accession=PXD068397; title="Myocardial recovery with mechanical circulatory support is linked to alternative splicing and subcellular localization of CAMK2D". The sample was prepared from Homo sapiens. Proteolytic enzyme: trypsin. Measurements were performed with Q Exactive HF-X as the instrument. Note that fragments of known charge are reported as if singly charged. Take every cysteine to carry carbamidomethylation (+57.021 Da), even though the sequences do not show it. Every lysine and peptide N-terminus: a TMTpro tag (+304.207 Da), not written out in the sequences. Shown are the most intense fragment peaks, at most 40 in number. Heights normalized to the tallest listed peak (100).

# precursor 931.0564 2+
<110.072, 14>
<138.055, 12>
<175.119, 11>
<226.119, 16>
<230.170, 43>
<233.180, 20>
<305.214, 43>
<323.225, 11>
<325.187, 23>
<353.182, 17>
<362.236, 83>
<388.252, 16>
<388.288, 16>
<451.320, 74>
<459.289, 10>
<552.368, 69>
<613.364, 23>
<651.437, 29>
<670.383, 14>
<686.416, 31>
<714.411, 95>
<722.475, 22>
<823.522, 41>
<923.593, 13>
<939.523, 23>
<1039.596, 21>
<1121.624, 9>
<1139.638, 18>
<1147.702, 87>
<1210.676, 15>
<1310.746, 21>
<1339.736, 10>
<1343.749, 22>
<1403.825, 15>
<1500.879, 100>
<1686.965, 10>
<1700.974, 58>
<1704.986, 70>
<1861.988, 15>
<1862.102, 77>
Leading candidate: GPPGTPQVTAVTK
Certainty: high
Next best: none in contention
Modified residues: only the fixed ones
Precursor error: +0.9 ppm
Share of listed intensity explained: 55%
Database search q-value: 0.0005
Measured neutral mass: 1860.098 Da
Residues whose order the peaks leave open: P3-G4, P6-Q7
Marked peaks: 451.320 is y_1, 552.368 is y_2, 651.437 is y_3, 722.475 is y_4, 823.522 is y_5, 1147.702 is y_8, 362.236 is b_1, 459.289 is b_2, 613.364 is b_4, 714.411 is b_5, 939.523 is b_7, 1139.638 is b_9, 1210.676 is b_10, 1121.624 is b_9-18, 686.416 is a_5, 226.119 is internal PQ, 325.187 is internal PQV, 353.182 is internal PPGT, 305.214 is whole tag